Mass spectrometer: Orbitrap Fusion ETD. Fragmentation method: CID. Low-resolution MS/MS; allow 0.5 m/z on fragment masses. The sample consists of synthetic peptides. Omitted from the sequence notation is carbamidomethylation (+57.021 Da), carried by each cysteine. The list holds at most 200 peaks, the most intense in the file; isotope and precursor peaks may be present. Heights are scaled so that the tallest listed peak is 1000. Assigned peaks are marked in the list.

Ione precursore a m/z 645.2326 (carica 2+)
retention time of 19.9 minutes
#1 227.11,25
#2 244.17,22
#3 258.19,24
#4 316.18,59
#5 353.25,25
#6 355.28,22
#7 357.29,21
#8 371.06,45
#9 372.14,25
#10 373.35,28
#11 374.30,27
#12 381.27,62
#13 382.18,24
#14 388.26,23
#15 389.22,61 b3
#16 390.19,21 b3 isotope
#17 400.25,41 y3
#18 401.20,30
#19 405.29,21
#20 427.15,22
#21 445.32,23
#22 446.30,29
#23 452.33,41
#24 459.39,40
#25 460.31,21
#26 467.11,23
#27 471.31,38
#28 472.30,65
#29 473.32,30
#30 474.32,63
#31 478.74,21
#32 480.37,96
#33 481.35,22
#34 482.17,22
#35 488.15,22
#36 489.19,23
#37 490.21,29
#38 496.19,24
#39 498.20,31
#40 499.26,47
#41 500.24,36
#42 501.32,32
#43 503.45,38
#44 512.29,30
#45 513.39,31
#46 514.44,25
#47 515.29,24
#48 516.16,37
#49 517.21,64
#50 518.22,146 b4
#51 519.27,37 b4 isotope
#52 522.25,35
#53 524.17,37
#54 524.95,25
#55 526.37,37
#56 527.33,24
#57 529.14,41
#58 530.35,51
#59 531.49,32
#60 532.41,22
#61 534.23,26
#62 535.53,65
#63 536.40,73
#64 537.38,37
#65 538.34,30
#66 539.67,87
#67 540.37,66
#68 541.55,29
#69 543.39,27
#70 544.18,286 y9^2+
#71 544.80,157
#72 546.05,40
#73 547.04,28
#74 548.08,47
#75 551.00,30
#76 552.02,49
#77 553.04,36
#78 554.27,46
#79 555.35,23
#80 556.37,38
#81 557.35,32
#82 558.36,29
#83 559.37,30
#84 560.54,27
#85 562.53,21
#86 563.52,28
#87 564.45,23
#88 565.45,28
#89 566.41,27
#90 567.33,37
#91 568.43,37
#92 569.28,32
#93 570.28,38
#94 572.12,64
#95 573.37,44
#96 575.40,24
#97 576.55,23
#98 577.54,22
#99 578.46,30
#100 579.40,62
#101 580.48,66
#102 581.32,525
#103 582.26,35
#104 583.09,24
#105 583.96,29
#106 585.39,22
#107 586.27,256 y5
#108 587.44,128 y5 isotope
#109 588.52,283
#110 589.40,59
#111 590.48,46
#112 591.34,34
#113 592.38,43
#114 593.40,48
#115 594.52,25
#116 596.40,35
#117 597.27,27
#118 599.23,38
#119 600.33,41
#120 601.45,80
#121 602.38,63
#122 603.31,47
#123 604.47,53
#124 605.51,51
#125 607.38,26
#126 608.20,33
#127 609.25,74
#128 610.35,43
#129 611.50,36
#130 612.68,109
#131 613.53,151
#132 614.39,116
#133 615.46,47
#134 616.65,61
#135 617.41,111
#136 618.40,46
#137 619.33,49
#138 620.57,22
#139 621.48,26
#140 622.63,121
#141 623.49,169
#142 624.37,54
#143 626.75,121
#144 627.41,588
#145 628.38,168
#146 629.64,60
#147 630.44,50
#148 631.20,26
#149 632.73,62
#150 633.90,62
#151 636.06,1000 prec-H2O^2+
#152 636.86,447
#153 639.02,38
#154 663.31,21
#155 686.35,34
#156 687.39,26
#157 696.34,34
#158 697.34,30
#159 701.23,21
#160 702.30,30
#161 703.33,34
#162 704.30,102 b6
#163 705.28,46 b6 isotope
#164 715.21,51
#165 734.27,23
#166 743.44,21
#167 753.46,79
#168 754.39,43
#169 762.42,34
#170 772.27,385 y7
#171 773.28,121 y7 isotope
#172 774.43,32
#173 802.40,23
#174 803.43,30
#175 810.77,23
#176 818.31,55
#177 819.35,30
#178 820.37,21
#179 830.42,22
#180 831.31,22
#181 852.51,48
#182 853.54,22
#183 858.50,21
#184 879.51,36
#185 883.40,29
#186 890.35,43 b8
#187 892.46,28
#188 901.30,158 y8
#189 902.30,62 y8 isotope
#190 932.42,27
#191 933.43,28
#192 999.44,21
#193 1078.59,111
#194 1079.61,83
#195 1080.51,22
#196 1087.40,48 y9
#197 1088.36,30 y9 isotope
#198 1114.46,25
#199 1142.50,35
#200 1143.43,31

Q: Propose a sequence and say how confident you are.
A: SDWEGEGEEDH
Assignment confidence: secure

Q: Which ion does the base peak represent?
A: m/z 636.06 is identified as prec-H2O^2+, representing the whole peptide after loss of water.